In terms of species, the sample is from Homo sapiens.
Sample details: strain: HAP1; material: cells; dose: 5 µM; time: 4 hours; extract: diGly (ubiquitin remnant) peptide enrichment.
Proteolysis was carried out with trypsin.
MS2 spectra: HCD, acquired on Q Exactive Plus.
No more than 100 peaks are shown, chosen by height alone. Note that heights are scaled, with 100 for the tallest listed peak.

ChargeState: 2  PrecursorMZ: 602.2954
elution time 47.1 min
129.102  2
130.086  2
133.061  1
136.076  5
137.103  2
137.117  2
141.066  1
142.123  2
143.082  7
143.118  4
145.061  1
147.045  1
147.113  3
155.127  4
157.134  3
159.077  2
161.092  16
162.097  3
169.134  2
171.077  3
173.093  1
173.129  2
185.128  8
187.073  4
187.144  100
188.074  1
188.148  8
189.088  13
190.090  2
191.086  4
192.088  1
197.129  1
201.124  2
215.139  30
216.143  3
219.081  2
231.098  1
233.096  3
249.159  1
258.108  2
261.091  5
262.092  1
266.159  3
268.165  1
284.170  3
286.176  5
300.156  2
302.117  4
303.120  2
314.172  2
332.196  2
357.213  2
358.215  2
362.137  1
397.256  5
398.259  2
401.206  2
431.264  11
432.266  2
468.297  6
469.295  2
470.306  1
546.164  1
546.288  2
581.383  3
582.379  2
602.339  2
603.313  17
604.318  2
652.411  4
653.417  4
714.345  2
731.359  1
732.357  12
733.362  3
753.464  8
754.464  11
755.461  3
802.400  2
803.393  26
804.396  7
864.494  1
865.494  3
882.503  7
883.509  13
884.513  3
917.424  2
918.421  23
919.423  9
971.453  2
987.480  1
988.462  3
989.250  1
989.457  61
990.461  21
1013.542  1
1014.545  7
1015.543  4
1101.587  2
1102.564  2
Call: TLADAEGDVFR[Label:13C(6)15N(4)] 99%
Chemical formula: C45[13C]6H80N10[15N]4O19
Theoretical neutral mass: 1202.5807 Da
Share of listed intensity explained: 58%
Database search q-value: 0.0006
Neutral mass: 1202.576 Da
Order not fixed by the main ion series: T1-L2, E6-G7
Matched peaks: int. AD-CO at 159.077, y1 at 185.128, int. AD at 187.073, a2 at 187.144, int. AD 13C at 188.074, a2 13C at 188.148, b2-H2O at 197.129, b2 at 215.139, b2 13C at 216.143, int. ADA at 258.108, b3-H2O at 268.165, b3 at 286.176, int. LAD at 300.156, y2 at 332.196, b4 at 401.206, y3 at 431.264, y3 13C at 432.266, y4 at 546.288, y6-H2O at 714.345, y6 at 732.357, y6 13C at 733.362, y7 at 803.393, y7 13C at 804.396, y8 at 918.421, y8 13C at 919.423, y9-H2O at 971.453, y9 at 989.457, y9 13C at 990.461